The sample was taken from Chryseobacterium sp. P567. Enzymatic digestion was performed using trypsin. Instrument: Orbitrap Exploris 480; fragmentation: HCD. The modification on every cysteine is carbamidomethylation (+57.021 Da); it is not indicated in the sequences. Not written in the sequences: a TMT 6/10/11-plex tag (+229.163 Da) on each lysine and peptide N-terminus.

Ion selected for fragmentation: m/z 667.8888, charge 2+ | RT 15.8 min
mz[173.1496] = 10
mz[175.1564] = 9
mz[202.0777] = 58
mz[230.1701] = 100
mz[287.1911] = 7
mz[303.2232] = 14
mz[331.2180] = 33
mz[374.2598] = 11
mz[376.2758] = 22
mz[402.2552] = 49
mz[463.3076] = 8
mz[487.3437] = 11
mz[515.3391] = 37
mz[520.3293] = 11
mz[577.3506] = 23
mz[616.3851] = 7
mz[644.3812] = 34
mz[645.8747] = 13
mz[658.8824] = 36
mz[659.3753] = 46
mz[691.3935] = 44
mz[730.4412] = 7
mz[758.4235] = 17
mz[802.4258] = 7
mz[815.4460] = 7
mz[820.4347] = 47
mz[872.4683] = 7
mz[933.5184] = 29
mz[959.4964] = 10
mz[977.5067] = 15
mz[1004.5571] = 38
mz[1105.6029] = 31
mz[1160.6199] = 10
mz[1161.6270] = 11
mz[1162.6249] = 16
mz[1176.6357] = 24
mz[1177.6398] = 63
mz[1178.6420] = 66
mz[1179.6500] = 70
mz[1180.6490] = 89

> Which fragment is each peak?
376.2758 is y(1) +K, 463.3076 is y(2) +S, 520.3293 is y(3) +G, 577.3506 is y(4) +G, 691.3935 is y(5) +N, 820.4347 is y(6) +E, 933.5184 is y(7) +I, 1004.5571 is y(8) +A, 331.2180 is b(1) +T, 402.2552 is b(2) +A, 515.3391 is b(3) +I, 644.3812 is b(4) +E, 758.4235 is b(5) +N, 815.4460 is b(6) +G, 872.4683 is b(7) +G, 959.4964 is b(8) +S, 802.4258 is y(6)-18, 303.2232 is a(1), 374.2598 is a(2), 487.3437 is a(3), 616.3851 is a(4), 658.8824 is parent-18^2, 659.3753 is parent-17^2, 230.1701 is tag ion

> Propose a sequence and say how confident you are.
1) TAIENGGSK: 85%
2) TALENGGSK: 15%
The I/L forms fit the peaks equally well.

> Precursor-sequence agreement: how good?
Computed m/z 667.8876, giving +1.7 ppm error.

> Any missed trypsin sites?
The peptide contains none.

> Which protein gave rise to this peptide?
Glyoxalase/bleomycin resistance/extradiol dioxygenase family protein (EU348_09750, A0A411DMD9, Chryseobacterium indologenes), residues 92 to 100 (not unique: other genes encoding it, 1).

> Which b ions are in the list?
b1, b2, b3, b4, b5, b6, b7 and b8.